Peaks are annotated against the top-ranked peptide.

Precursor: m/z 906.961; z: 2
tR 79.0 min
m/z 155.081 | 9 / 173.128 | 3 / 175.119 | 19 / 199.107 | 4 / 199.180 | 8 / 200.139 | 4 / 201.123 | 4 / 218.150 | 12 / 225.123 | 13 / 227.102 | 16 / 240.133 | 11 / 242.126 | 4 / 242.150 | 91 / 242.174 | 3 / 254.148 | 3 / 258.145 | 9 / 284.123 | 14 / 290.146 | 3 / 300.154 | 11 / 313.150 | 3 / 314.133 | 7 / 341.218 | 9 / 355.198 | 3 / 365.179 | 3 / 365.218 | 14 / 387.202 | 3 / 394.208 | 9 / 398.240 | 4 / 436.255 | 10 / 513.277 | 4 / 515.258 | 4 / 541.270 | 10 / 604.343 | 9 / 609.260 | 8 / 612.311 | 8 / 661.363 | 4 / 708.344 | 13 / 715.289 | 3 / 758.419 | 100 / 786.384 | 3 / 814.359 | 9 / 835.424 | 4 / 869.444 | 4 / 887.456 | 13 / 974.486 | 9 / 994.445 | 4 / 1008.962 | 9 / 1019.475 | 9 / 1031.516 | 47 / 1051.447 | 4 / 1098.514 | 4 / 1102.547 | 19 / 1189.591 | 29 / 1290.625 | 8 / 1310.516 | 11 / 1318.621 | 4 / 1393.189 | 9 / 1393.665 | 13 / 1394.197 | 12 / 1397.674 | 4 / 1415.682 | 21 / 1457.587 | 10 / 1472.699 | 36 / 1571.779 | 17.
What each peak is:
- 218.150: y2
- 365.218: y3
- 436.255: y4
- 604.343: y6
- 661.363: y7
- 758.419: y8
- 887.456: y9
- 974.486: y10
- 1031.516: y11
- 1102.547: y12
- 1189.591: y13
- 1318.621: y14
- 1415.682: y15
- 708.344: y15 2+
- 1472.699: y16
- 1571.779: y17
- 786.384: y17 2+
- 242.150: b2
- 341.218: b3
- 398.240: b4
- 200.139: y2-H2O
- 201.123: y2-NH3
- 869.444: y9-H2O
- 1397.674: y15-H2O
- 225.123: b2-NH3
- 155.081: int(GP)
- 199.107: int(PE-CO)
- 227.102: int(PE)
- 240.133: int(PAA)
- 254.148: int(VGP)
- 284.123: int(GPE)
- 314.133: int(PES)
- 387.202: int(PAAF)
- 394.208: int(PGPAA)
Top hit: IQVGPESAGSEPGPAAFAK (confidence 0.99)
PTMs: none
Calculated monoisotopic mass: 1811.9054 Da
Intensity explained: 73%
Bond coverage: 15 of 18
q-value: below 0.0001
Measured neutral mass: 1811.907 Da

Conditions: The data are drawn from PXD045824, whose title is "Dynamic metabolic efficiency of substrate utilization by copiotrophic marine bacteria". Organisms in this study: Alteromonas macleodii and Ruegeria pomeroyi DSS-3. The digestion used trypsin. The peptides were measured on Orbitrap Fusion.